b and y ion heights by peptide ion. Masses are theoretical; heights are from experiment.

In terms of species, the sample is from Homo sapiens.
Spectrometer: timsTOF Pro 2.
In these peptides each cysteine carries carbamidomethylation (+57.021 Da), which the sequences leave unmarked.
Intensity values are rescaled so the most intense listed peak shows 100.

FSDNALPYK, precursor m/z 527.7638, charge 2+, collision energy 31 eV
[235.108,73] b(2)
[310.176,100] y(2)
[407.229,66] y(3)
[520.313,72] y(4)
[535.215,48] b(5)
[648.299,61] b(6)
[705.393,66] y(6)
[820.420,50] y(7)
[907.452,42] y(8)

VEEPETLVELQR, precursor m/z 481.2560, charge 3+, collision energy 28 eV
[229.118,76] b(2)
[303.178,73] y(2)
[358.161,38] b(3)
[416.262,82] y(3)
[545.304,69] y(4)
[607.325,79] y(10)^2
[644.373,100] y(5)
[757.457,75] y(6)

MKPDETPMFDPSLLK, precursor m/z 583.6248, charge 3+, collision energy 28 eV
[460.313,35] y(4)
[524.281,55] y(9)^2
[557.366,52] y(5)
[574.805,62] y(10)^2
[672.393,55] y(6)
[702.313,100] b(6)
[819.461,51] y(7)
[930.406,51] b(8)
[1047.554,67] y(9)